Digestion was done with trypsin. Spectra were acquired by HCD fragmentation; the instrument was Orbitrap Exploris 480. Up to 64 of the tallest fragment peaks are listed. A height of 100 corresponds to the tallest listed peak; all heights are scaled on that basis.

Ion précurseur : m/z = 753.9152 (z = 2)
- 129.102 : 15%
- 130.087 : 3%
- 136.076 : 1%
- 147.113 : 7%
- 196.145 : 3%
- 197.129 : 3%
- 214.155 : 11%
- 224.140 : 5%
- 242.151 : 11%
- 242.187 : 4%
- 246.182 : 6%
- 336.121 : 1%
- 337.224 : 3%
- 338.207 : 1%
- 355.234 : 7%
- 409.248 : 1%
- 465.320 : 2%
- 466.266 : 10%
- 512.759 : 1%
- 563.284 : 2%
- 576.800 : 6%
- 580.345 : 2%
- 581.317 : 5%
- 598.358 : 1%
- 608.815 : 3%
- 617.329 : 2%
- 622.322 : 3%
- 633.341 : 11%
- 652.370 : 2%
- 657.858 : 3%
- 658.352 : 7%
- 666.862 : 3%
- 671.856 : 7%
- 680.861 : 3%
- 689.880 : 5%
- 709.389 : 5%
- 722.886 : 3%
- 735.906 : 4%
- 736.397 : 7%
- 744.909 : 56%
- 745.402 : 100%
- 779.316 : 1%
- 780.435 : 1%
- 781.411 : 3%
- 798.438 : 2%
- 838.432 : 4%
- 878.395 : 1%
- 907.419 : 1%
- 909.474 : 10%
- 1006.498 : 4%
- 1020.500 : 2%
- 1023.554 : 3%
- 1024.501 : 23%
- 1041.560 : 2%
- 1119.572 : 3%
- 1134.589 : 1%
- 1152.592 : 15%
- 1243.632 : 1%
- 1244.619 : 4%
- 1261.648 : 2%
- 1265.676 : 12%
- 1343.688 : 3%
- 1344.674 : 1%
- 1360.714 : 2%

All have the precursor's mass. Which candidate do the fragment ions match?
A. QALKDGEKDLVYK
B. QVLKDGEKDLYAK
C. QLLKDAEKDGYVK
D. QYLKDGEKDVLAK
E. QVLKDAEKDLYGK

C, QLLKDAEKDGYVK.

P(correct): 99%
Annotation: 147.11 -> y1, 246.18 -> y2, 409.25 -> y3, 466.27 -> y4, 709.39 -> y6, 838.43 -> y7, 909.47 -> y8, 1024.50 -> y9, 1152.59 -> y10, 576.80 -> y10++, 1265.68 -> y11, 633.34 -> y11++, 689.88 -> y12++, 242.15 -> b2, 355.23 -> b3, 598.36 -> b5, 798.44 -> b7, 1041.56 -> b9, 1261.65 -> b11, 1360.71 -> b12, 680.86 -> b12++, 129.10 -> y1-H2O, 130.09 -> y1-NH3, 563.28 -> y5-H2O, 1134.59 -> y10-H2O, 224.14 -> b2-H2O, 337.22 -> b3-H2O, 338.21 -> b3-NH3, 465.32 -> b4-H2O, 580.35 -> b5-H2O, 652.37 -> b6-NH3, 781.41 -> b7-NH3, 1023.55 -> b9-H2O, 1243.63 -> b11-H2O, 1244.62 -> b11-NH3, 622.32 -> b11-H2O++, 1343.69 -> b12-NH3, 671.86 -> b12-H2O++, 214.16 -> a2, 744.91 -> p-H2O++, 745.40 -> p-NH3++, 242.19 -> internal LK, 336.12 -> internal DGY, 136.08 -> immonium Y